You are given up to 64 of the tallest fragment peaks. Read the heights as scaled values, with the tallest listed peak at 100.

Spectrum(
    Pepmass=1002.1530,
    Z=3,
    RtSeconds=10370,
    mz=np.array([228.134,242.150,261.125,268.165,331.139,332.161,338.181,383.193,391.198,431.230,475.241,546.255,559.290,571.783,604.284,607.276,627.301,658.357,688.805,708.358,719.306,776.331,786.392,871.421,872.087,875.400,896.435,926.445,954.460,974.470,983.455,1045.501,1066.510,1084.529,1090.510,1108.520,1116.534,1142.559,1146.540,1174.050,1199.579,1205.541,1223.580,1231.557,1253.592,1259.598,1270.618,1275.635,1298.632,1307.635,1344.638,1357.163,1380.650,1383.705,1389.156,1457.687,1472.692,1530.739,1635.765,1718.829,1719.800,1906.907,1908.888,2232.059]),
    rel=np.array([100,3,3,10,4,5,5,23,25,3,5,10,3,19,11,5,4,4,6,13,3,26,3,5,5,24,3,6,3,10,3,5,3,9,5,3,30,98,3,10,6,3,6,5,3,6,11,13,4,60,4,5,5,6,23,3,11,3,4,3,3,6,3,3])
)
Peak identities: y2 +YR = 338.18, y3 +H = 475.24, y4 +E = 604.28, y5 +D = 719.31, y6 +G = 776.33, y7 +V = 875.40, y8 +V = 974.47, y9 +A = 1045.50, y10 +P = 1142.56, y10^2 = 571.78, y11 +Q = 1270.62, y12 +L = 1383.71, y13 +M[Oxidation] = 1530.74, y15 +ST = 1718.83, y17 +ST = 1906.91, y20 +PLD = 2232.06, y20^2 = 1116.53, y21^2 +D = 1174.05, y22^2 +V = 1223.58, y24^2 +PA = 1307.64, y24^3 = 872.09, y25^2 +Y = 1389.16, y25^3 = 926.45, b2 +[Carbamidomethyl]-GI = 228.13, b3 +Y = 391.20, b5 +PA = 559.29, b6 +V = 658.36, y11-NH3 = 1253.59, y11-NH3^2 = 627.30, y20-CH4SO^2 = 1084.53, y24-CH4SO^2 = 1275.64, y24-H2O^2 = 1298.63, y25-CH4SO^2 = 1357.16, y25-NH3^2 = 1380.65, LQ internal = 242.15, YP internal = 261.13, PAV internal = 268.17, YPA internal = 332.16, PAVD internal = 383.19, YPAV internal = 431.23
Proposed peptide: [Carbamidomethyl]-GIYPAVDPLDSTSTM[Oxidation]LQPAVVGDEHYR
Estimated confidence: 70%
Neutral mass: 3003.437 Da

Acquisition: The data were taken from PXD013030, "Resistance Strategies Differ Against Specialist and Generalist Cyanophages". Sample conditions: organism: Synechococcus; treatment: cyanophage infection. The enzyme used for digestion was trypsin. Fragmentation: HCD; instrument: Q Exactive.